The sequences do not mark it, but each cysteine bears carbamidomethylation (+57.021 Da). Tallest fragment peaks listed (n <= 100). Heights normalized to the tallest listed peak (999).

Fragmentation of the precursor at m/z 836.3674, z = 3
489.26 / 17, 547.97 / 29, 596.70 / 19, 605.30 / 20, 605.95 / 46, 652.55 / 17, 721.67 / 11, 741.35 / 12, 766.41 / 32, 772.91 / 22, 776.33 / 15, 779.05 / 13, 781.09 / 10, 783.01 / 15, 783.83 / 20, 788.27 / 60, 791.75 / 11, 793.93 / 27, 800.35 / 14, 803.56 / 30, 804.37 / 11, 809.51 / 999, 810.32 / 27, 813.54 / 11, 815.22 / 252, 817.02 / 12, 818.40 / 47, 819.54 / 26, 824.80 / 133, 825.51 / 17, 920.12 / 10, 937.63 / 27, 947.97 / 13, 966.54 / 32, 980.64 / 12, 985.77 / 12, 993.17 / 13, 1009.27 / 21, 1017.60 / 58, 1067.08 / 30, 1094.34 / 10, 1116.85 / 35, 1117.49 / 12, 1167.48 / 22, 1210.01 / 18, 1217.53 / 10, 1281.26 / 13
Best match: QM(+15.99)VVCCNKM(+15.99)DDKTVNYGQER
Certainty: 99%
Chemical formula: C99H163N31O37S4; Calculated mass: 2506.0709 Da; Intensity explained: 12%; Backbone bonds with an ion: 8 of 19; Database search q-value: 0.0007; Residues whose order the peaks leave open: C6-D11, T13-V14, N15-R20
Ions assigned: y16++ at 1017.60 | y18++ at 1116.85 | y8+ at 966.54 | y6+ at 766.41 | y17++ at 1067.08 | y9++ at 547.97 | y19+++ at 793.93 | y15++ at 937.63

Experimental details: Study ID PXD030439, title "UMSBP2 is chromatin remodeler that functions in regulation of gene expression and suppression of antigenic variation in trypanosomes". The sample was taken from Trypanosoma brucei. The study examines whether the Trypanosoma brucei zinc-finger protein UMSBP2 acts as a chromatin remodeler. Proteins binding UMSBP2 were captured from cell lysate on an affinity column carrying UMSBP2, eluted with high salt, separated by SDS-PAGE, and gel bands were identified by LC-MS/MS. The sample: material: cell lysate; treatment: affinity pull-down with TbUMSBP2 bait; extract: high-salt eluate, SDS-PAGE gel band, tryptic digest. enzyme=trypsin. Peptides were fragmented with CID and the spectra were recorded on LTQ Orbitrap. The fragment scans are low resolution (about ±0.5 m/z).